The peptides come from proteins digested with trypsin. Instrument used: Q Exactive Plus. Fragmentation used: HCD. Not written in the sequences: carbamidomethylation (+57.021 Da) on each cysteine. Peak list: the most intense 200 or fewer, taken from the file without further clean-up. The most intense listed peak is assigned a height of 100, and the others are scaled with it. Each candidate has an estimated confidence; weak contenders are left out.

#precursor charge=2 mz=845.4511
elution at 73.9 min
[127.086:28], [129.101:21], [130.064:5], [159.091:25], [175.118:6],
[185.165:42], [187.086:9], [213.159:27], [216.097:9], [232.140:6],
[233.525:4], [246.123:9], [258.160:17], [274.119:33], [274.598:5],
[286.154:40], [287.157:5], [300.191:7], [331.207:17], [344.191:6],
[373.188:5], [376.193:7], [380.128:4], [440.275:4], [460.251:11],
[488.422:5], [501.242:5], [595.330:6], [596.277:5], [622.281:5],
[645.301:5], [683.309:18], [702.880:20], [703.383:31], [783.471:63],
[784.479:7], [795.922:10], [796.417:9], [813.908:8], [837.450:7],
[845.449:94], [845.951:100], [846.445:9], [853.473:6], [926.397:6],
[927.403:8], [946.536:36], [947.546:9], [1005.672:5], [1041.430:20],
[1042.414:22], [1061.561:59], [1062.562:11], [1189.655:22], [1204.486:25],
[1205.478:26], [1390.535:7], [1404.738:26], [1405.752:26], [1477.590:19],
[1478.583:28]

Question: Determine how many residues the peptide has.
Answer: It contains 14 residues.

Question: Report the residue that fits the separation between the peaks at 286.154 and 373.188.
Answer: The interval measures 87.034 and matches serine (S), residue mass 87.032.

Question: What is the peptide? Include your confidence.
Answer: VWSQKDYPLIEVGR
Est. probability: 0.99
Runners-up: none

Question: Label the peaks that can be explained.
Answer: W immonium = 159.091, y1 = 175.118, internal-SQ = 216.097, y2 = 232.140, internal-WS-28 = 246.123, a2 = 258.160, internal-WS = 274.119, b2 = 286.154, b2 M+1 = 287.157, y3 = 331.207, internal-SQK = 344.191, b3 = 373.188, y4 = 460.251, b4 = 501.242, y10(2+) = 595.330, y12(2+) = 702.880, y12(2+) M+1 = 703.383, y7 = 783.471, y7 M+1 = 784.479, y13(2+) = 795.922, y13(2+) M+1 = 796.417, precursor(2+) = 845.449, precursor(2+) M+1 = 845.951, precursor(2+) M+2 = 846.445, y8 = 946.536, y8 M+1 = 947.546, y9 = 1061.561, y9 M+1 = 1062.562, y10 = 1189.655, y12 = 1404.738, y12 M+1 = 1405.752
Apparently also in the isolation window: VISWYDNESGYSNR, 2+, precursor 845.38. Ions: b2 = 213.159, b3 = 300.191, y3 = 376.193, y5 = 596.277, y6 = 683.309, y8 = 926.397, y10 = 1204.486, y12 = 1477.590